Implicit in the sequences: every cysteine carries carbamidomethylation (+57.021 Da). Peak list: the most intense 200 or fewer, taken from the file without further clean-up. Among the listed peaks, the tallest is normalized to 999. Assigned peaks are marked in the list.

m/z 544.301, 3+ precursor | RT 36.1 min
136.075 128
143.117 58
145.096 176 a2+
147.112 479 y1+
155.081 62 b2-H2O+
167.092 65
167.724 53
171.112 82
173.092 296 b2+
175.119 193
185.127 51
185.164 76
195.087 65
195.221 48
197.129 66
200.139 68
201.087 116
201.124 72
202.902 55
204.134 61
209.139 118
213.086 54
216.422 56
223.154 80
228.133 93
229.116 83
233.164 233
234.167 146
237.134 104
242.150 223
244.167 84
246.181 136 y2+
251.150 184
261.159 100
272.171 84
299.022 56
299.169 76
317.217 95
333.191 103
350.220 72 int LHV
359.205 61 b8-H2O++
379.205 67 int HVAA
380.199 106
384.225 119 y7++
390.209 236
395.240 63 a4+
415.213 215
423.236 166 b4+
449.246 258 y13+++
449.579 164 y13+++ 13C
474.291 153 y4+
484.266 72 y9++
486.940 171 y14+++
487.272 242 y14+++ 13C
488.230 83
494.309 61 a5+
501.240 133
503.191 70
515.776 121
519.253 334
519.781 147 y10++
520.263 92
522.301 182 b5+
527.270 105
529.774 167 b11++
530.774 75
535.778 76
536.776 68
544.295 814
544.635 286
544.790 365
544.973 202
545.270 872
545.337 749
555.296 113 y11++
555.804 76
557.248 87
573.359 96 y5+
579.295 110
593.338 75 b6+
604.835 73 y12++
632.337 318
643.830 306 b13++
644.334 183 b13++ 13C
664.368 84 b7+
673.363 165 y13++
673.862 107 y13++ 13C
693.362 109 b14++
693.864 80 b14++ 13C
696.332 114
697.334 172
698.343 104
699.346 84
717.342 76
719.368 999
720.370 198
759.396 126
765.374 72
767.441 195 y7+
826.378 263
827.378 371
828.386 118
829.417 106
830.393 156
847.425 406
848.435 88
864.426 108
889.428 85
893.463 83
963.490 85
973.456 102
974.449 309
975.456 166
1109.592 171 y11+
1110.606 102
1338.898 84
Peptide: TALHVAAAEGHVEVVK
Confidence: 99%
Modifications: none
Monoisotopic mass: 1629.8839 Da
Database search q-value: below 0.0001
Measured neutral mass: 1629.881 Da
Probable second peptide in the scan: AGLQSLEASGR, charge 2, m/z 544.79; its peaks: y1+ 175.119, b3+ 242.150, y4+ 390.209, y5+ 519.253, y6+ 632.337, y7+ 719.368, y8+ 847.425

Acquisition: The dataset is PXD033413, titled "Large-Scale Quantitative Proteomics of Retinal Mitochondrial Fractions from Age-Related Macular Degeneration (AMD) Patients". The sample is from Homo sapiens. Sample details: material: retinal pigment epithelium, organelle-enriched fraction; clinical group: early AMD (Minnesota Grading System stage 2). Enzyme: trypsin. Mass spectrometer: Orbitrap Fusion Lumos.